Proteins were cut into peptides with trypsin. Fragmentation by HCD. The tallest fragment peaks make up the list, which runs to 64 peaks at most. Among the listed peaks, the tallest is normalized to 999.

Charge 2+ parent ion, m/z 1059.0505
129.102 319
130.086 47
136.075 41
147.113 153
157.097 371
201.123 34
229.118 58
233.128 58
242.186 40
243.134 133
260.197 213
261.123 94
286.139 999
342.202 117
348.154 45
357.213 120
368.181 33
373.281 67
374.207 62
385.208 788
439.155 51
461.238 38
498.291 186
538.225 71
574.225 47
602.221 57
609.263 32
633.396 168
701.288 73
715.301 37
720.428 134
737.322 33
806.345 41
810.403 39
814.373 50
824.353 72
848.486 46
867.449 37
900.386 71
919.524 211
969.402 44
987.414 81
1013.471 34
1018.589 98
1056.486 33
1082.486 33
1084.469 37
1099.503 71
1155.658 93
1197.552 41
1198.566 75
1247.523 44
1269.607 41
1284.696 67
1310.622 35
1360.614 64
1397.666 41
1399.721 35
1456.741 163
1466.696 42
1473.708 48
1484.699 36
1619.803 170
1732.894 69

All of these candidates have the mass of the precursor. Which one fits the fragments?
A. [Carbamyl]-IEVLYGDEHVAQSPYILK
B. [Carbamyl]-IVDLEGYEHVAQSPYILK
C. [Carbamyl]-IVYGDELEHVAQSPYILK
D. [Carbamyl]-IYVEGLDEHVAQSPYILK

[Carbamyl]-IEVLYGDEHVAQSPYILK (A). Number of matched b and y ions: 24 for A, 16 for B, 16 for C and 17 for D.

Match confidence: 0.99
Ion assignments: 129.102: a1; 130.086: y1-NH3; 136.075: immonium Y; 147.113: y1; 157.097: b1; 201.123: int(EV-CO); 229.118: int(EV); 233.128: int(PY-CO); 242.186: y2-H2O; 260.197: y2; 261.123: int(PY); 286.139: b2; 342.202: int(EVL); 348.154: int(SPY); 357.213: a3; 373.281: y3; 374.207: int(PYI); 385.208: b3; 439.155: int(GDEH); 461.238: int(SPYI); 498.291: b4; 633.396: y5; 720.428: y6; 810.403: y14(2+); 848.486: y7; 919.524: y8; 1018.589: y9; 1099.503: b9; 1155.658: y10; 1198.566: b10; 1269.607: b11; 1284.696: y11; 1397.666: b12; 1399.721: y12; 1456.741: y13; 1466.696: b13-H2O; 1484.699: b13; 1619.803: y14; 1732.894: y15